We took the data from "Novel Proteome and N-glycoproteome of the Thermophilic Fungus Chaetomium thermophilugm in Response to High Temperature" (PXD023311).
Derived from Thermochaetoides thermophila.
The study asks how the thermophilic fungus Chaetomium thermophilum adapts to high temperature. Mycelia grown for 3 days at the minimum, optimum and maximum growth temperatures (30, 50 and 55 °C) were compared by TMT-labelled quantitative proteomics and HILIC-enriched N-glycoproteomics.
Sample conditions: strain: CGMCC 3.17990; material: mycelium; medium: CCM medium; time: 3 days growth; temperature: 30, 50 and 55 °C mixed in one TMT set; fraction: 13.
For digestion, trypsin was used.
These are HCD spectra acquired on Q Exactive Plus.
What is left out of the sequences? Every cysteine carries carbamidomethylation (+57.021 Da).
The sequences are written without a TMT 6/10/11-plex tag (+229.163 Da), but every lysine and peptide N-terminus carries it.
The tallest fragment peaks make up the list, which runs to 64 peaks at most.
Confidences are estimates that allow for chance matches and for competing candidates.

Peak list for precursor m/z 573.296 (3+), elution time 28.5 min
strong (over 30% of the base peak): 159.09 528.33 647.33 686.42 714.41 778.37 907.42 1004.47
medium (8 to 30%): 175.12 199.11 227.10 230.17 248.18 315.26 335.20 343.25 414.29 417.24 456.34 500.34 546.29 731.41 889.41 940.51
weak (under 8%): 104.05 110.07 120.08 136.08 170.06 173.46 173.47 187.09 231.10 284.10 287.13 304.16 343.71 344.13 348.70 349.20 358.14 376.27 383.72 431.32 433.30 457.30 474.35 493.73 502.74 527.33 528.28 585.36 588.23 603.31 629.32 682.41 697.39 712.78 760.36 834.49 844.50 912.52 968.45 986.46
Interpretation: IANWPEMTEIER
ID confidence: 99%
Calculated mass: 1716.8708 Da | Bond coverage: 11 of 11 | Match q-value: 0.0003 | From protein: Uncharacterized protein (CTHT_0007020, G0RYK5) | Taxon: Chaetomium thermophilum | Observed mass: 1716.866 Da | Residues whose order the peaks leave open: none
What each peak is:
| m/z | ion |
|---|---|
| 528.33 | b3 |
| 159.09 | Imm-W |
| 778.37 | y6 |
| 1004.47 | y8 |
| 714.41 | b4 |
| 907.42 | y7 |
| 647.33 | y5 |
| 686.42 | a4 |
| 343.25 | b1 |
| 414.29 | b2 |
| 227.10 | internal PE |
| 230.17 | tag ion |
| 175.12 | y1 |
| 889.41 | y7-H2O |
| 940.51 | b6 |
| 500.34 | a3 |
| 199.11 | internal PE-CO |
| 417.24 | y3 |
| 546.29 | y4 |
| 315.26 | a1 |
| 502.74 | y8(2+) |
| 358.14 | internal PEM |
| 986.46 | y8-H2O |
| 104.05 | Imm-M |
| 493.73 | y8-H2O(2+) |
| 304.16 | y2 |
| 287.13 | y2-NH3 |
| 697.39 | b4-NH3 |
| 760.36 | y6-H2O |
| 231.10 | internal TE |
| 912.52 | a6 |
| 629.32 | y5-H2O |
| 588.23 | internal PEMTE |